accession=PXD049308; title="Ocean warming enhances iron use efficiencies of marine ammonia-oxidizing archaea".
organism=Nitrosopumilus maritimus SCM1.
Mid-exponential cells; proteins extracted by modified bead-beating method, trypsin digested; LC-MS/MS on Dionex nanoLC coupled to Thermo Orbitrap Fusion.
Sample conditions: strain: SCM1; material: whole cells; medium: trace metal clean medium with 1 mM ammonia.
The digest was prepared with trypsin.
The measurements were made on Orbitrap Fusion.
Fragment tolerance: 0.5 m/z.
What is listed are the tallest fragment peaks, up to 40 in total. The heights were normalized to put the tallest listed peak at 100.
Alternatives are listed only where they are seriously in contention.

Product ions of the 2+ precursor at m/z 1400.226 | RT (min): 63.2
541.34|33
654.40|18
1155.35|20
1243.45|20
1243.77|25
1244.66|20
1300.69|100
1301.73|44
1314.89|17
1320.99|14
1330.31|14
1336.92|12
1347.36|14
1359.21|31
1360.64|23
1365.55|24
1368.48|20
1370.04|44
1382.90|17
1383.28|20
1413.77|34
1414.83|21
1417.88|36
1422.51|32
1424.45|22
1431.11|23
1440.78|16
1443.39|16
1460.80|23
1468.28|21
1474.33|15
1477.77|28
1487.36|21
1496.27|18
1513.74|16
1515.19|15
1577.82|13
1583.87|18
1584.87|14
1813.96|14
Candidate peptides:
1. ADIIGAIFGQTEGLLGPEMNLNELQR - good
Mods: none
Elemental formula: C122H199N33O40S
Calculated monoisotopic mass: 2798.4273 Da
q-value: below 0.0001
Observed mass: 2798.437 Da
Order not shown by the fragments: A1-A6, F8-Q10, T11-E12, G13-L14, P17-R26
What each peak is:
ion	m/z
b(6)	541.34
b(7)	654.40
y(10)	1243.77
y(10) 13C	1244.66
y(11)	1300.69
y(11) 13C	1301.73
y(12)	1413.77
y(12) 13C	1414.83
y(14)	1583.87
y(14) 13C	1584.87
y(16)	1813.96